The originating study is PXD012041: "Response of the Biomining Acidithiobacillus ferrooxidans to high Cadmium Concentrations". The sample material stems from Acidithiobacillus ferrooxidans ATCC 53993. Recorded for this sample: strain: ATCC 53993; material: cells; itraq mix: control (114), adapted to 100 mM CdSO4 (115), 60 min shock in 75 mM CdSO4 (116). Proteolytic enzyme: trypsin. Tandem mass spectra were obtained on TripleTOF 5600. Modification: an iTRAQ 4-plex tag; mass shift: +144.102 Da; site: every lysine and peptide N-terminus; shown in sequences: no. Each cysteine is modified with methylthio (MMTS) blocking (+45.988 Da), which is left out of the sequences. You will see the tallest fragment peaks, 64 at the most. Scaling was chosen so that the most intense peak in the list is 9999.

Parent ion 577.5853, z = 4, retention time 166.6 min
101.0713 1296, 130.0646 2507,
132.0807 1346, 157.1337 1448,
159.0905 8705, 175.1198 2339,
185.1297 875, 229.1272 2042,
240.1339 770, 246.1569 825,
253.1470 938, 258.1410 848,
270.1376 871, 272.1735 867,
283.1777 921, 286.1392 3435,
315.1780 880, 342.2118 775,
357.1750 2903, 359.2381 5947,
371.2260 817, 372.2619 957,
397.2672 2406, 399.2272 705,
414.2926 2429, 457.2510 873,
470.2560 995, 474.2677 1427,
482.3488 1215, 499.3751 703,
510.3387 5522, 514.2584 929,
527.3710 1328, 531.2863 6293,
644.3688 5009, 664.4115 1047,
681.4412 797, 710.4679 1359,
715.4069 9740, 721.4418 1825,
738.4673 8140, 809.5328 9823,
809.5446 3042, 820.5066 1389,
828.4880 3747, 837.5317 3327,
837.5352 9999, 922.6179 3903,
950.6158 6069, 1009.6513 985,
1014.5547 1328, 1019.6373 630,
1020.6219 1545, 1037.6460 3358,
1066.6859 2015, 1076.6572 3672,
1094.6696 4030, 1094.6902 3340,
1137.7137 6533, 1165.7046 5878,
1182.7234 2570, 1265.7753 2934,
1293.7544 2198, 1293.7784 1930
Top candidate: LRLPGGVLSGAQWLALGDIAR [secure]
Precursor error: -9.7 ppm; Share of listed intensity explained: 73%; Bonds covered: 18 of 20; Taxon: Acidithiobacillus ferrooxidans; Precursor neutral mass: 2306.312 Da; Stretches of unproven order: L1-R2, P4-G5
Assigned peaks: 175.1198 y1 +R | 246.1569 y2 +A | 359.2381 y3 +I | 474.2677 y4 +D | 531.2863 y5 +G | 644.3688 y6 +L | 715.4069 y7 +A | 828.4880 y8 +L | 1014.5547 y9 +W | 414.2926 b2 +LR | 527.3710 b3 +L | 681.4412 b5 +PG | 738.4673 b6 +G | 837.5352 b7 +V | 950.6158 b8 +L | 1037.6460 b9 +S | 1094.6902 b10 +G | 1165.7046 b11 +A | 1293.7784 b12 +Q | 229.1272 y2-NH3 | 342.2118 y3-NH3 | 514.2584 y5-NH3 | 397.2672 b2-NH3 | 664.4115 b5-NH3 | 721.4418 b6-NH3 | 820.5066 b7-NH3 | 1019.6373 b9-H2O | 1020.6219 b9-NH3 | 1076.6572 b10-H2O | 499.3751 a3 | 809.5446 a7 | 1009.6513 a9 | 1066.6859 a10 | 1137.7137 a11 | 1265.7753 a12 | 240.1339 int LSG-H2O | 258.1410 int LSG | 286.1392 int LGD | 357.1750 int ALGD | 101.0713 imm(Q) | 159.0905 imm(W)